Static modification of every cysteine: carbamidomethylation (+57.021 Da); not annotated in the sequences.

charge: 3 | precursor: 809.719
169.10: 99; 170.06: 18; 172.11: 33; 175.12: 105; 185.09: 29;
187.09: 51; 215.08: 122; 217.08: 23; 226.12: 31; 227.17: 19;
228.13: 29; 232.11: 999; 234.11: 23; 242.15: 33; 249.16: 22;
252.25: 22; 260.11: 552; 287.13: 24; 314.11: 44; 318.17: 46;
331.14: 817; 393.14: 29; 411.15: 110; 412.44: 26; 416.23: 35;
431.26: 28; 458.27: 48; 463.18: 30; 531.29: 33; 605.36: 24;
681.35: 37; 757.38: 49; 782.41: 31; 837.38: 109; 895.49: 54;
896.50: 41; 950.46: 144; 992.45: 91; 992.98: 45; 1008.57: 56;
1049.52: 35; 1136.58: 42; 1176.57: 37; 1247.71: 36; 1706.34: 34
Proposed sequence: CVAIGECGLDYYRLPELNER
Estimated confidence: 0.90
Alternatives: nothing close
Modifications: only the fixed ones; Theoretical neutral mass: 2426.1359 Da; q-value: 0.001; Precursor neutral mass: 2426.135 Da
Matched peaks: 175.12 y1, 531.29 y4, 757.38 y6, 260.11 b2, 331.14 b3, 287.13 y2-NH3, 232.11 a2, 228.13 internal-LN, 242.15 internal-AIG

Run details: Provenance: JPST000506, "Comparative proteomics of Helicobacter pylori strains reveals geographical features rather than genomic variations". Conditions of this sample: organism: Helicobacter pylori. Enzymatic digestion was performed using trypsin.